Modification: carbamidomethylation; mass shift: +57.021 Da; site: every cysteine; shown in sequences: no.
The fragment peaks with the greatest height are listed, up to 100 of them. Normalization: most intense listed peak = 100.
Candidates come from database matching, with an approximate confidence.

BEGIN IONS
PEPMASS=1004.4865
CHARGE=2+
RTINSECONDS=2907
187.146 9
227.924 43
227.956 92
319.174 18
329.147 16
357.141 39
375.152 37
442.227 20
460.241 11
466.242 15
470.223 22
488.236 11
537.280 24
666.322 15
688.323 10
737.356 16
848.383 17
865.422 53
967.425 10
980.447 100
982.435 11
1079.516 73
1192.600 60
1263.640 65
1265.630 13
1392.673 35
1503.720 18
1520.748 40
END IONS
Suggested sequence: GTDTIQEALVDQAEAFSGR
Confidence in the match: confident
PTMs: none | Formula: C84H134N24O33 | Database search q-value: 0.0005 | Observed mass: 2006.958 Da | Specificity: one end was not made by the enzyme | Stretches of unproven order: G1-T4, S17-R19
What each peak is: y3 at 319.174, internal-QEA at 329.147, b4-18 at 357.141, b4 at 375.152, a5 at 460.241, y4 at 466.242, b5-18 at 470.223, b5 at 488.236, y5 at 537.280, y6 at 666.322, y13-17^2+ at 688.323, y7 at 737.356, y8-17 at 848.383, y8 at 865.422, y9 at 980.447, y10 at 1079.516, y11 at 1192.600, y12 at 1263.640, y13 at 1392.673, y14-17 at 1503.720, y14 at 1520.748

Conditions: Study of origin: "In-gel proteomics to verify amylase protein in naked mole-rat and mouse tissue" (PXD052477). The study covers Mus musculus and Heterocephalus glaber. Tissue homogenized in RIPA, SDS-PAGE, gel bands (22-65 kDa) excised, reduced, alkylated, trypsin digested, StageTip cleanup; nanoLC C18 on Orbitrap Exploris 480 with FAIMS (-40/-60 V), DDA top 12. Peptides were generated by digestion with trypsin. Note that the data were acquired on Orbitrap Exploris 480 with HCD fragmentation.